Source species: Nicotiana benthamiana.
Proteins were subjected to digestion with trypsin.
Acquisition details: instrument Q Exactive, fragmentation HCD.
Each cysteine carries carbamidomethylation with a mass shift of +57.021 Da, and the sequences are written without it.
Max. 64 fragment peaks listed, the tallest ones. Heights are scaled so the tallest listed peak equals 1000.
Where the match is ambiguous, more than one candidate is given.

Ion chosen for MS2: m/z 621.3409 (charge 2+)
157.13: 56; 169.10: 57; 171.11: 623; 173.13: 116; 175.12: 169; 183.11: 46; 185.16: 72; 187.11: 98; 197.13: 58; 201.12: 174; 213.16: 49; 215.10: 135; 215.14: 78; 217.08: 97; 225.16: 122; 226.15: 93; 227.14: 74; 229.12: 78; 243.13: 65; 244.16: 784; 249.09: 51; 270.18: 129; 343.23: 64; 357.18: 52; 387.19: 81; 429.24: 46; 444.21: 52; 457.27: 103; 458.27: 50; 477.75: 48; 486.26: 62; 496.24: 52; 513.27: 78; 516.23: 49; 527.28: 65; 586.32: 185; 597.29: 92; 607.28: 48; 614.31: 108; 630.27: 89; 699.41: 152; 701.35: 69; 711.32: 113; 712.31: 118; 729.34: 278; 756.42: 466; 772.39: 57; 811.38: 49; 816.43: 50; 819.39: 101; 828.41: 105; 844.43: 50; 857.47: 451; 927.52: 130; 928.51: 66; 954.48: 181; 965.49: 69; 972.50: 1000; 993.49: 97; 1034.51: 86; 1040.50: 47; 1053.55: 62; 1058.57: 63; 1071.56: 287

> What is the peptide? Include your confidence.
GLVDTGLENVPK
Match probability: 99%

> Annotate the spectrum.
y2 244.16, y3 343.23, y4 457.27, y5 586.32, y6 699.41, y7 756.42, y8 857.47, y8^2+ 429.24, y9 972.50, y10 1071.56, b2 171.11, b3 270.18, b5 486.26, y2-18 226.15, y2-17 227.14, y9-18 954.48, y9-18^2+ 477.75, y10-18 1053.55, y10-18^2+ 527.28, int(LV-28) 185.16, int(VD-28) 187.11, int(VP) 197.13, int(LV) 213.16, int(VD) 215.10, int(LE-28) 215.14, int(DT) 217.08, int(LE) 243.13, int(LEN) 357.18, int(DTGL) 387.19

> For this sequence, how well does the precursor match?
Theoretical m/z 621.3404; mass error +0.7 ppm.

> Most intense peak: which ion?
m/z 972.50 is identified as y9, representing the last 9 residues (DTGLENVPK), charge 1+.

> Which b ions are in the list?
b2, b3 and b5.

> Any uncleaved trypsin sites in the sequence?
Count: 0.